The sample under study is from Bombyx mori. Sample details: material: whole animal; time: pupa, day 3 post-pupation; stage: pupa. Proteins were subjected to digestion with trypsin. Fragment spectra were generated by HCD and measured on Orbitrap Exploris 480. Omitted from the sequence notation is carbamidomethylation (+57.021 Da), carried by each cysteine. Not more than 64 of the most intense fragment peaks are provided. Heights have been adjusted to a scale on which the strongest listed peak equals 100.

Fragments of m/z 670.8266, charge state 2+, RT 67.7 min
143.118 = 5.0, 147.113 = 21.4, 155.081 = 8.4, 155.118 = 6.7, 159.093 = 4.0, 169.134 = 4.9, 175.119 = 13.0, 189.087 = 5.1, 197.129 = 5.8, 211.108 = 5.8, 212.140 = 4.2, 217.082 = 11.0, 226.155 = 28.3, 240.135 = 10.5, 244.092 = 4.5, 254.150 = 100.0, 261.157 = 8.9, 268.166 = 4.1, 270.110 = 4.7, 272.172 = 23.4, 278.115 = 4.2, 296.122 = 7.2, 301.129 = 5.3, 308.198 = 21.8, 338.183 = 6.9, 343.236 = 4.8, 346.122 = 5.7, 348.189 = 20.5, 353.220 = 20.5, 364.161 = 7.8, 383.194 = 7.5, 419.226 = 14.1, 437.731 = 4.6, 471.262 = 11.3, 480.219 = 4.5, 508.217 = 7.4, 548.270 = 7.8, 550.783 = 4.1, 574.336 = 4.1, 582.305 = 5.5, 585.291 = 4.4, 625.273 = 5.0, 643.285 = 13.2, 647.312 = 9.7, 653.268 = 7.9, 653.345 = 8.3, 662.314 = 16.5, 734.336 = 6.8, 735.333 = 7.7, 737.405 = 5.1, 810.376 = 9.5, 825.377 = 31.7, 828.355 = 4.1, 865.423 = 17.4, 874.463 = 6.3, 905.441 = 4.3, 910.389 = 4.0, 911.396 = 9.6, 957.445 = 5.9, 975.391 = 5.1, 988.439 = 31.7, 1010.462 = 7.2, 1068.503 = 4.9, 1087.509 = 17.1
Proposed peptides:
1) [+26.0157]-INVYYNEASGGK: probable, 85%
Precursor mass error: -1.6 ppm
Intensity explained: 47%
Bonds covered: 9 of 11
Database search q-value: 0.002
Assignments: 147.113 -> y_1, 226.155 -> a_2, 244.092 -> internal NE, 254.150 -> b_2, 261.157 -> y_3, 278.115 -> internal YN, 348.189 -> y_4, 353.220 -> b_3, 419.226 -> y_5, 548.270 -> y_6, 662.314 -> y_7, 825.377 -> y_8, 988.439 -> y_9, 1087.509 -> y_10